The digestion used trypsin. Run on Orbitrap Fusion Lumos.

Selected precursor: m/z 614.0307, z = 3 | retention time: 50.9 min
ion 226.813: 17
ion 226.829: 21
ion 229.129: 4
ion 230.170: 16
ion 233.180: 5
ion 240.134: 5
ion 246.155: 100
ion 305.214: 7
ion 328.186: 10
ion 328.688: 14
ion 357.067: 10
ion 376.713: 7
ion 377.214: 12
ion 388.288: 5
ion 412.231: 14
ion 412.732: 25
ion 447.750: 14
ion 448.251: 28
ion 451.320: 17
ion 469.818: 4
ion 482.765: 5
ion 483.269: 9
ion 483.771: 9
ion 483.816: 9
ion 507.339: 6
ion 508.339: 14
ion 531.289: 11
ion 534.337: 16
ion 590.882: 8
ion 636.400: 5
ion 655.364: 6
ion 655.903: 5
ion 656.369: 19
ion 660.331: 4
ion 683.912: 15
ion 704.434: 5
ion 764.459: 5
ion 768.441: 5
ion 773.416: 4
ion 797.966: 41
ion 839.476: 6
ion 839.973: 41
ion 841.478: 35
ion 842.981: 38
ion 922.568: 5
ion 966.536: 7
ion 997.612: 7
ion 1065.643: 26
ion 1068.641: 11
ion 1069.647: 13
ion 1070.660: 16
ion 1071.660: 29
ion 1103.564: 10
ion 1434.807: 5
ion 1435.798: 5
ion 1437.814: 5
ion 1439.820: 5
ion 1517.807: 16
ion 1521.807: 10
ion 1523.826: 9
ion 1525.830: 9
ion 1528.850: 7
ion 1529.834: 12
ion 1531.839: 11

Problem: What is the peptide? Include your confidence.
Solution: (+304.21)-K(+304.21)TQTLEGLDAR
Assignment confidence: 99%

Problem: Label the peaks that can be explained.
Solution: [(229.129, "y2-NH3+"), (246.155, "y2+"), (305.214, "intact tag"), (483.816, "b3++"), (531.289, "y5+"), (534.337, "b4++"), (590.882, "b5++"), (660.331, "y6+"), (683.912, "b7++"), (773.416, "y7+"), (797.966, "b9++"), (1103.564, "y10+")]
Looks chimeric with: (+304.21)-HVDPAAAIQQGK(+304.21), 3+, precursor 615.03. Ions: y1+ 451.320, y2+ 508.339, y3+ 636.400, b3+ 656.369, y4+ 764.459, b7+ 966.536